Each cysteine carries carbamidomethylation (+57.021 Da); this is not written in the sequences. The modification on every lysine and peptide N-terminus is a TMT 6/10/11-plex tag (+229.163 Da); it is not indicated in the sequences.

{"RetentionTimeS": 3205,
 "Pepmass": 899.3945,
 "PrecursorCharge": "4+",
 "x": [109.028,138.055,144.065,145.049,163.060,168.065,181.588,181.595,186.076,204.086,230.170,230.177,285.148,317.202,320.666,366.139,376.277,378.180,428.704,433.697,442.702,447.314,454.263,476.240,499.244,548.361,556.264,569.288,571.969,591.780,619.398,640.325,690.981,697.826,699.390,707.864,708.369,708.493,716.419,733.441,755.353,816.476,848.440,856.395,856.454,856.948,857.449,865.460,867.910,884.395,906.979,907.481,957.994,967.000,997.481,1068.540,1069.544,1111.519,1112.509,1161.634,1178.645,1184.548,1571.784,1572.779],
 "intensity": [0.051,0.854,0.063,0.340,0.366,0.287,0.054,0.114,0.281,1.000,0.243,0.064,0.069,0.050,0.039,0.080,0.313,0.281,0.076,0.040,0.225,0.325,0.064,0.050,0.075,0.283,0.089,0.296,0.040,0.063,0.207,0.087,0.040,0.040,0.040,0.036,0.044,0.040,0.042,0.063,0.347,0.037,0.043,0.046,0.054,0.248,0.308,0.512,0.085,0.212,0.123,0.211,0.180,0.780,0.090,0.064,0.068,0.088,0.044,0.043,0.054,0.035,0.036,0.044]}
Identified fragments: 376.277 is y1, 447.314 is y2, 548.361 is y3, 619.398 is y4, 733.441 is y5, 1161.634 is y9, 317.202 is b1, 454.263 is b2, 569.288 is b3, 285.148 is b3(2+), 640.325 is b4, 320.666 is b4(2+), 755.353 is b5, 378.180 is b5(2+), 884.395 is b6, 442.702 is b6(2+), 997.481 is b7, 499.244 is b7(2+), 1111.519 is b8, 556.264 is b8(2+), 591.780 is b9(2+), 716.419 is y5-17, 433.697 is b6-18(2+), 856.395 is a6, 138.055 is HexNAc fragment oxonium, 144.065 is HexNAc fragment oxonium, 168.065 is HexNAc-2H2O oxonium, 186.076 is HexNAc-H2O oxonium, 204.086 is HexNAc oxonium, 366.139 is HexHexNAc oxonium, 865.460 is Y0(2+), 967.000 is Y1(2+), 1068.540 is Y2(2+), 230.170 is cleaved tag
Possible peptides:
  SHDADELN(HexNAc2Hex9)ATAK | fairly confident, 90%
Chemical formula: C137[13C]8H238N20[15N]2O81 | Calculated mass: 3593.5390 Da | Explained intensity: 72% | Bonds covered: 11 of 11 | Measured neutral mass: 3593.549 Da | Residues the ladder does not order: none

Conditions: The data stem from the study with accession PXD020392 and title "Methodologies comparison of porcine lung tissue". Derived from Sus scrofa domesticus. Sample conditions: material: lung tissue; tmt mix: control and hydrogen sulfide inhalation lung samples; fraction: fraction 4. Enzymatic digestion was performed using trypsin. Which instrument and fragmentation? Orbitrap Fusion Lumos and HCD.